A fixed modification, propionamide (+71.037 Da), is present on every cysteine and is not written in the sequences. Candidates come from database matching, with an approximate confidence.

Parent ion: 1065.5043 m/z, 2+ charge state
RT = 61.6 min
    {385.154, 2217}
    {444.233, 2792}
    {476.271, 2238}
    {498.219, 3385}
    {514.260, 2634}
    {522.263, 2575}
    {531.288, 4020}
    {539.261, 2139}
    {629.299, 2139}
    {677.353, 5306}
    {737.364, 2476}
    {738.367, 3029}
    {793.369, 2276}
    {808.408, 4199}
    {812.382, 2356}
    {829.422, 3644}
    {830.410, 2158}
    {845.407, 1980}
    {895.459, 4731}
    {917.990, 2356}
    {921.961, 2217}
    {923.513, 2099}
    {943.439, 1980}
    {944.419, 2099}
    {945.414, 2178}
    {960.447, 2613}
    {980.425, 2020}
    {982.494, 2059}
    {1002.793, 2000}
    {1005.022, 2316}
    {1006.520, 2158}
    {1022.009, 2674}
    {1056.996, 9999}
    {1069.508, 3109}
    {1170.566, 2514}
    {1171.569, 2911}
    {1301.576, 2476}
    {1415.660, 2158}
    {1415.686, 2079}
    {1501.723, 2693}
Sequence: LNSQADSLMTSSAFDTSQVK
Conf.: 90%
Lower-ranked matches: none
Modifications: none; Bonds covered: 7 of 19; Source protein: Spectrin alpha chain, non-erythrocytic 1 (SPTAN1, Q13813); Protein positions: 1717-1736; Neutral mass: 2128.994 Da; Cleavage: one end was not made by the enzyme; Stretches of unproven order: L1-A5, S7-M9, A13-F14, D15-K20
Interpreted peaks:
677.353  y6
895.459  y8
982.494  y9
1069.508  y10
1170.566  y11
1501.723  y14
514.260  b5
629.299  b6
960.447  b9
943.439  y18-NH3++
812.382  b8-NH3
1056.996  p-NH3++
1171.569  y11 M+1

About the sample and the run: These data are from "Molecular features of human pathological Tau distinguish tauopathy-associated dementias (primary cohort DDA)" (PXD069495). Sampled organism(s): Homo sapiens. Sample details: material: cerebral cortex; clinical group: chronic traumatic encephalopathy; extract: sarkosyl-insoluble fraction. Protease used: trypsin. The instrument used was timsTOF Pro.